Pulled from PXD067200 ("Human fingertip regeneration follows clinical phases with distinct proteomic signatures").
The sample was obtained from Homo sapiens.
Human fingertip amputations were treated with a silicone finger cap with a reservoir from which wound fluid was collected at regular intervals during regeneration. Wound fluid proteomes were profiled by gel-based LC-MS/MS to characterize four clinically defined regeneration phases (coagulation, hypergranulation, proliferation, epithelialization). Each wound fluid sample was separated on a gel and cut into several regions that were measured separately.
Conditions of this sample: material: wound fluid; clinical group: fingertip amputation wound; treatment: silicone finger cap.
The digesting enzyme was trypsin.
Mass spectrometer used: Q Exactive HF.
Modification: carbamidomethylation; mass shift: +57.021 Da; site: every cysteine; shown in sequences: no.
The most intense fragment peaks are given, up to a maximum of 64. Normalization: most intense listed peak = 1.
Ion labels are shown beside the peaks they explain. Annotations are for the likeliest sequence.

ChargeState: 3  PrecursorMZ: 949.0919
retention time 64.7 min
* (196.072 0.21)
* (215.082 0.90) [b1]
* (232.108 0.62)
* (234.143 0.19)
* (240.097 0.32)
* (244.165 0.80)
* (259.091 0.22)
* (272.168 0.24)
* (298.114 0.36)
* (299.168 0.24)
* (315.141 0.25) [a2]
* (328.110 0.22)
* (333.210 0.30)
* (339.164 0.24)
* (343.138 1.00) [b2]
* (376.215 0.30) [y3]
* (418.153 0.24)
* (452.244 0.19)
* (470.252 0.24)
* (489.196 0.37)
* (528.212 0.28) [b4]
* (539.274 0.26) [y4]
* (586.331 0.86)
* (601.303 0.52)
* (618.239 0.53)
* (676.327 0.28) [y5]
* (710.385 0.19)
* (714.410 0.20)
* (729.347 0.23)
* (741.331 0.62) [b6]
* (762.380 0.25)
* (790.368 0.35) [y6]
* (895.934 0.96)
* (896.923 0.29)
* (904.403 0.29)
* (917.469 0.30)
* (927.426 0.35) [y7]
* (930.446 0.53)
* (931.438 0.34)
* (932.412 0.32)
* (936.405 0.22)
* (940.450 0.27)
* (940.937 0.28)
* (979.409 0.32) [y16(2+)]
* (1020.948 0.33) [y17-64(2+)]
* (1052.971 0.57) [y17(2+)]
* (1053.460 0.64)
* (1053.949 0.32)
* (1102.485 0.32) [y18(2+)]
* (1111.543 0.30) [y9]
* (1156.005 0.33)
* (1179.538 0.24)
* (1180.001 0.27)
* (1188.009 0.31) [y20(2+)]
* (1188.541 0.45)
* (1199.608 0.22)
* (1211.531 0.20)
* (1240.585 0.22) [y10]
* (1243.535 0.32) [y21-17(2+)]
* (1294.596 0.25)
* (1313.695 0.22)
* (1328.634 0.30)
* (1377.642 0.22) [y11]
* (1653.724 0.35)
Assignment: [+27.9949]-WQQGNVFSCSVM[+15.9949]HEALHNHYTQK 80%
Measured neutral mass: 2844.254 Da